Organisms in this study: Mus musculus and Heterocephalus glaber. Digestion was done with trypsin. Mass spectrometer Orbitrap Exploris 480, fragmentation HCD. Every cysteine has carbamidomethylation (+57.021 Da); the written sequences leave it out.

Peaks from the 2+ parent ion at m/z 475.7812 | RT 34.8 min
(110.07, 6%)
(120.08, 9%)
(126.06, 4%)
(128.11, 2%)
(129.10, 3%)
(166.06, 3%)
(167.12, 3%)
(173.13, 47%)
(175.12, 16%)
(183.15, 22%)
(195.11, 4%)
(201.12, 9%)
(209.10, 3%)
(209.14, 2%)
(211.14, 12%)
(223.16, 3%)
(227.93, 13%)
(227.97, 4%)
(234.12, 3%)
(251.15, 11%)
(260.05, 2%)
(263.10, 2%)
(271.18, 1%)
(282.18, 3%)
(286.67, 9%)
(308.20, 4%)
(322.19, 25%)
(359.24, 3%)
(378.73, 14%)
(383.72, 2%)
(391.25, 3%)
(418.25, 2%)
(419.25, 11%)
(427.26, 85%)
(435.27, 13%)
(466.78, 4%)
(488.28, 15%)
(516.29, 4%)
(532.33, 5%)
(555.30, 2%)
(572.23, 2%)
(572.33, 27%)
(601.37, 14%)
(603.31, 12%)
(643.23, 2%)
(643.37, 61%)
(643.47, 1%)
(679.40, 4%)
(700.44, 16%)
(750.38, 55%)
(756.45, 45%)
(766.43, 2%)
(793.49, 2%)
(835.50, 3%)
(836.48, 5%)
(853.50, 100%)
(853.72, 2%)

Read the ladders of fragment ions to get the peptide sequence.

From precursor m/z 475.7812 and charge 2+, the neutral mass comes to 949.548 Da.

The y ladder begins at 19.018 (water plus a proton) and is read from the C-terminus:
y1 175.12: +156.10 = R
y2 322.19: +147.07 = F
y3 435.27: +113.08 = L/I
y4 572.33: +137.06 = H
y5 643.37: +71.04 = A
y6 756.45: +113.08 = L/I
y7 853.50: +97.05 = P
The whole peptide (MH+) lies 97.06 above the last y ion, matching P

The b-ion series, read from the N-terminus, with a start of 1.007 (one proton):
b2 195.11: +194.10 = tentatively P + P
b3 308.20: +113.09 = L/I
b5 516.29: +208.09 = a gap, perhaps A + H
Between the last b ion and the whole peptide (MH+ - H2O): 416.25 = a gap of unknown composition

Calculated mass 949.550 Da; matched peptide PPLAHIFR. Telling L from I takes more than these masses.

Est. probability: 99%
Fragment annotation:
* 110.07 = immonium H
* 120.08 = immonium F
* 167.12 = a2
* 175.12 = y1
* 183.15 = int PL-CO
* 195.11 = b2
* 209.10 = int AH
* 211.14 = int PL
* 223.16 = int HI-CO
* 251.15 = int HI
* 282.18 = int PLA
* 286.67 = y4(2+)
* 308.20 = b3
* 322.19 = y2
* 378.73 = y6(2+)
* 418.25 = y3-NH3
* 427.26 = y7(2+)
* 435.27 = y3
* 466.78 = precursor-H2O(2+)
* 516.29 = b5
* 532.33 = int PLAHI
* 555.30 = y4-NH3
* 572.33 = y4
* 643.37 = y5
* 756.45 = y6
* 836.48 = y7-NH3
* 853.50 = y7
Probable co-eluting peptide: TVFDEAIR, 2+, precursor 475.75. Ions: b2 201.12, y3 359.24, y4 488.28, y5 603.31, y6 750.38